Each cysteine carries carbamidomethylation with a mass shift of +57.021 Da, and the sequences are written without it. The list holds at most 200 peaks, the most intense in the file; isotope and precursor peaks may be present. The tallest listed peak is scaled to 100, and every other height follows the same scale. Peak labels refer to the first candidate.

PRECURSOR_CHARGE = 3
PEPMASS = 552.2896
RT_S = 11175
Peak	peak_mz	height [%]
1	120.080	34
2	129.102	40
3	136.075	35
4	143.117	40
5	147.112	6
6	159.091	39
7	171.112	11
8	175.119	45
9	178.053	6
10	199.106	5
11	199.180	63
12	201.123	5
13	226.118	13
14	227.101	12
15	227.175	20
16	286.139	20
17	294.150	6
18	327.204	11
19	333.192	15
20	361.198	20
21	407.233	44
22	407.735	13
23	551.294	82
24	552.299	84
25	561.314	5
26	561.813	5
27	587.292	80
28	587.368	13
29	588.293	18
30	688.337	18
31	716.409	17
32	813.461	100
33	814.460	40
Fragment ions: y1 +R (175.119) | y2 +W (361.198) | y4 +PE (587.292) | y4²⁺ (294.150) | y5 +T (688.337) | b2 +GL (171.112) | b3 +D (286.139) | a2 (143.117) | int(INV) (327.204) | imm W (159.091) | y4 iso1 (588.293)
Possible sequences:
- GLDINVAGNLTPEWR | 80%
- GLDINVAGNITPEWR | 10%
Neutral mass: 1653.847 Da

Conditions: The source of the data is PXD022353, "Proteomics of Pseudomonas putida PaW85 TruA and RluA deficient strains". The sample material stems from Pseudomonas putida KT2440. Conditions of this sample: strain: PaW85 (KT2440 isogenic); material: whole cells; genotype: rluA deletion; medium: M9 glucose + casamino acids; time: mid-log phase. The protein sample was treated with trypsin for digestion. The experiment used LTQ Orbitrap XL as its mass spectrometer.